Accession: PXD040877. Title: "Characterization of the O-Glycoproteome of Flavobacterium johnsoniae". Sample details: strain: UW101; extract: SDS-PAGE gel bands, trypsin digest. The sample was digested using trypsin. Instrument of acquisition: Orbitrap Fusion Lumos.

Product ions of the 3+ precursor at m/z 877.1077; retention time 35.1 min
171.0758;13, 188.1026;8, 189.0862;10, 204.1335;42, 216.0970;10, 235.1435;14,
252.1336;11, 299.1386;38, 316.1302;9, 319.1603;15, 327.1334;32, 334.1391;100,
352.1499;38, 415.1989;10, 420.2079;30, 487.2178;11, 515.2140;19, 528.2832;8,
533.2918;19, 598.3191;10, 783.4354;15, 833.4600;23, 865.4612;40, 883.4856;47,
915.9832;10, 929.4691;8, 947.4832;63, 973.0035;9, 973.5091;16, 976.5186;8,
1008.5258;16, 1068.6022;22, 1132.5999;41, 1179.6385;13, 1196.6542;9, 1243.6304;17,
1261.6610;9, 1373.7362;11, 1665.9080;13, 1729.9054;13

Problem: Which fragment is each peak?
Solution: 171.0758 -> b2-H2O | 188.1026 -> internal NT-CO | 189.0862 -> b2 | 204.1335 -> y2 | 216.0970 -> internal NT | 299.1386 -> internal YY-CO | 316.1302 -> internal PAM[Oxidation] | 319.1603 -> y3 | 327.1334 -> internal YY | 334.1391 -> b3-H2O | 352.1499 -> b3 | 415.1989 -> internal PAM[Oxidation]V | 420.2079 -> y4 | 487.2178 -> a4 | 515.2140 -> b4 | 528.2832 -> internal PAM[Oxidation]VI | 533.2918 -> y5 | 598.3191 -> internal PASTLQ | 833.4600 -> y17-CH4SO²⁺ | 865.4612 -> y17²⁺ | 883.4856 -> y9-CH4SO | 915.9832 -> y18²⁺ | 929.4691 -> y9-H2O | 947.4832 -> y9 | 973.0035 -> y19²⁺ | 973.5091 -> y19²⁺ iso1 | 976.5186 -> y20-CH4SO²⁺ | 1008.5258 -> y20²⁺ | 1068.6022 -> y11-CH4SO | 1132.5999 -> y11 | 1196.6542 -> y12-CH4SO | 1243.6304 -> y12-NH3 | 1373.7362 -> y13 | 1665.9080 -> y17-CH4SO | 1729.9054 -> y17

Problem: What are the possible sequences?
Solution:
* STYYVANTPASTLQGKPAM[Oxidation]VITDGK - confident

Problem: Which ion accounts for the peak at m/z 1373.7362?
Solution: m/z 1373.7362 corresponds to y13, i.e. the last 13 residues (LQGKPAMVITDGK), charge 1+.

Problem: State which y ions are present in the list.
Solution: y2, y3, y4, y5, y9, y11, y13, y17, y18, y19 and y20.

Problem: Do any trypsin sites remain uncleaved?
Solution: Count: 0.

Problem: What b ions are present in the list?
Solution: b2, b3 and b4.